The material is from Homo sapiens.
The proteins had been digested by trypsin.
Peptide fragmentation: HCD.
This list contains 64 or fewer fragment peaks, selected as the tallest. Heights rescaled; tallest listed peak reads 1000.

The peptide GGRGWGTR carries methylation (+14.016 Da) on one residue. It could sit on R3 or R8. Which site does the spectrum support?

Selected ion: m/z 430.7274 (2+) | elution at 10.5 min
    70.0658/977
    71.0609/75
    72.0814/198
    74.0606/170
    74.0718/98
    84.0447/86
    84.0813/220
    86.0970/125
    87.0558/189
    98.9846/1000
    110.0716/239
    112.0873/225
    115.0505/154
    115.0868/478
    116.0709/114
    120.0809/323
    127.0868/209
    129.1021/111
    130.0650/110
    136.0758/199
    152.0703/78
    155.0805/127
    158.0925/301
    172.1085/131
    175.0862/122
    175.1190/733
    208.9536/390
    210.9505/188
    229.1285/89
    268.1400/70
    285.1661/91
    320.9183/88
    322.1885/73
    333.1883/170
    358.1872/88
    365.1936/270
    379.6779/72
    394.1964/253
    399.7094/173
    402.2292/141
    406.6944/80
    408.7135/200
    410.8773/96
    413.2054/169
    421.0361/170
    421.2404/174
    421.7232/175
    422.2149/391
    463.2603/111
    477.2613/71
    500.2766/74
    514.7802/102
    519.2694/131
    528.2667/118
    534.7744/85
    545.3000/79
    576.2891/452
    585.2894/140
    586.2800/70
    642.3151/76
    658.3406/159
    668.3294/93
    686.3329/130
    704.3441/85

The site is R3: GGR[Methyl]GWGTR. The ions y1 at 175.1190, y3 at 333.1883 and y5 at 576.2891 fit R3 and not R8.

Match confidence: confident
What each peak is: 175.1190 is y1, 333.1883 is y3, 519.2694 is y4, 576.2891 is y5, 115.0505 is b2, 285.1661 is b3, 528.2667 is b5, 585.2894 is b6, 686.3329 is b7, 158.0925 is y1-17, 365.1936 is y6-17^2, 268.1400 is b3-17, 668.3294 is b7-18, 87.0558 is a2, 500.2766 is a5, 658.3406 is a7, 421.7232 is p-18^2, 422.2149 is p-17^2, 74.0606 is imm. T, 112.0873 is imm. R-17